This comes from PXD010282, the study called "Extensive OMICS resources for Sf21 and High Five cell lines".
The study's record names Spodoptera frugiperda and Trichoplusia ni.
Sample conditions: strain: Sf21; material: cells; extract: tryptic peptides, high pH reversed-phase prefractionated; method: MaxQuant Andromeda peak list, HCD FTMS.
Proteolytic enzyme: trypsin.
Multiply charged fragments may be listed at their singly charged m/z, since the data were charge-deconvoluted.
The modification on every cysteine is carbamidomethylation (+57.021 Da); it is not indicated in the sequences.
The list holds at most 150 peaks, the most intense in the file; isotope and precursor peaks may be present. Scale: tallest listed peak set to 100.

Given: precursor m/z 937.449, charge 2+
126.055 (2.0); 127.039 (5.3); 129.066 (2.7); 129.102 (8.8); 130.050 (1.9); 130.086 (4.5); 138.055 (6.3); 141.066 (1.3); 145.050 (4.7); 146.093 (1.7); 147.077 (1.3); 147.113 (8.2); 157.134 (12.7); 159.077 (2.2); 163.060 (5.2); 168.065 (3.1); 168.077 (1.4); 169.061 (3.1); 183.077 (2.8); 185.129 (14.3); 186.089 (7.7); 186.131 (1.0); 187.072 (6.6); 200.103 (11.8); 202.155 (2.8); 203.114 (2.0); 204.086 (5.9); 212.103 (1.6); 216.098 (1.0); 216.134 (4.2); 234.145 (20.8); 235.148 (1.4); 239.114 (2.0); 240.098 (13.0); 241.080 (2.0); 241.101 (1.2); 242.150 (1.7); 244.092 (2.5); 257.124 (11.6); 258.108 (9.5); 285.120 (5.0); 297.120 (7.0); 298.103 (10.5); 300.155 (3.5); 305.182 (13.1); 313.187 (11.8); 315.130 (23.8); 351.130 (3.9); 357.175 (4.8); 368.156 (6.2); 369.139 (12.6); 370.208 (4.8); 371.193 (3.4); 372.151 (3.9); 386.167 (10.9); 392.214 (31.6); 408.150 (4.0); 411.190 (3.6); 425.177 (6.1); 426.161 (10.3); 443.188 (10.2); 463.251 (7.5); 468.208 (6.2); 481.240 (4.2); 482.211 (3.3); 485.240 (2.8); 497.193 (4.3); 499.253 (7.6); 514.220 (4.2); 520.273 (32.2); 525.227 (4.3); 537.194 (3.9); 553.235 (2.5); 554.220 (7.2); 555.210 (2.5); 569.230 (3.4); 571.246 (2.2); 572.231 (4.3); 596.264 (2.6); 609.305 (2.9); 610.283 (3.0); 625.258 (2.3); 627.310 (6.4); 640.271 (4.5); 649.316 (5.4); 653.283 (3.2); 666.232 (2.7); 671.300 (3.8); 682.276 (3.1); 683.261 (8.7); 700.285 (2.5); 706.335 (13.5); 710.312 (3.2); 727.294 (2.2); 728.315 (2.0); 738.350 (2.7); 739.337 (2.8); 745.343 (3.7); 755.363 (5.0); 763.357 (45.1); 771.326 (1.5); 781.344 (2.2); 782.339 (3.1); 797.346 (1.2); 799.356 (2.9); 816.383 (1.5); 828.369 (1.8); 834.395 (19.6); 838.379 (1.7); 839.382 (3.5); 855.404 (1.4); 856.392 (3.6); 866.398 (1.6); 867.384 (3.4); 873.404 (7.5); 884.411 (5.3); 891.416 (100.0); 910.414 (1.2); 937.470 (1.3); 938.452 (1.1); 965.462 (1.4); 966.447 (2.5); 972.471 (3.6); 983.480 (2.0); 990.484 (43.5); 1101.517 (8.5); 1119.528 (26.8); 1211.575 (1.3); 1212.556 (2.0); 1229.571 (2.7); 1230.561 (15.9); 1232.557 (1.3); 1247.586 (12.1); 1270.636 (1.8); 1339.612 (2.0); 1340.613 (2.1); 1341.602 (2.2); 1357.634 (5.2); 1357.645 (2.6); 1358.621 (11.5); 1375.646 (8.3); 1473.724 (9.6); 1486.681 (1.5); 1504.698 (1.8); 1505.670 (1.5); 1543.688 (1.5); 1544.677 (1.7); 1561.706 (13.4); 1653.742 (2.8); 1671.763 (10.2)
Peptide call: LAQGEQQEVGAGGEGASASK - 99%
Modified residues: none | Chemical formula: C75H124N24O32 | Calculated mass: 1872.8813 Da | Share of listed intensity explained: 73% | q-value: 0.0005 | Protein: Maternal protein exuperantia (LOC118269149, A0A9R0DWZ9) | Position in protein: 218-237 | Observed mass: 1872.883 Da | Order not fixed by the main ion series: L1-A2
Fragment annotation: 129.066 internal-GA, 129.102 y1-H2O+, 130.086 y1-NH3+, 141.066 internal-AS-H2O, 147.113 y1+, 157.134 a2+, 159.077 internal-AS, 169.061 internal-GE-H2O, 185.129 b2+, 186.089 internal-QG, 186.131 b2+ M+1, 187.072 internal-GE, 200.103 internal-AQ, 216.098 internal-GAS, 216.134 y2-H2O+, 234.145 y2+, 235.148 y2+ M+1, 240.098 internal-EQ-H2O, 241.101 internal-EQ-H2O M+1, 244.092 internal-GGE, 257.124 internal-QQ, 258.108 internal-EQ, 297.120 internal-QGE-H2O, 305.182 y3+, 313.187 b3+, 315.130 internal-QGE, 357.175 internal-QEV, 368.156 internal-EQQ-H2O, 370.208 b4+, 386.167 internal-EQQ, 392.214 y4+, 443.188 internal-QGEQ, 463.251 y5+, 481.240 b5-H2O+, 499.253 b5+, 520.273 y6+, 609.305 b6-H2O+, 610.283 b6-NH3+, 627.310 b6+, 649.316 y7+, 706.335 y8+, 745.343 y9-H2O+, 755.363 b7+, 763.357 y9+, 816.383 y10-H2O+, 834.395 y10+, 866.398 b8-H2O+, 867.384 b8-NH3+, 873.404 y11-H2O+, 884.411 b8+, 891.416 y11+, 965.462 b9-H2O+, 966.447 b9-NH3+, 972.471 y12-H2O+, 983.480 b9+, 990.484 y12+, 1101.517 y13-H2O+, 1119.528 y13+, 1229.571 y14-H2O+, 1230.561 y14-NH3+, 1247.586 y14+, 1357.634 y15-H2O+, 1358.621 y15-NH3+, 1375.646 y15+, 1486.681 y16-H2O+, 1504.698 y16+, 1543.688 y17-H2O+, 1544.677 y17-NH3+, 1561.706 y17+, 1671.763 y18-H2O+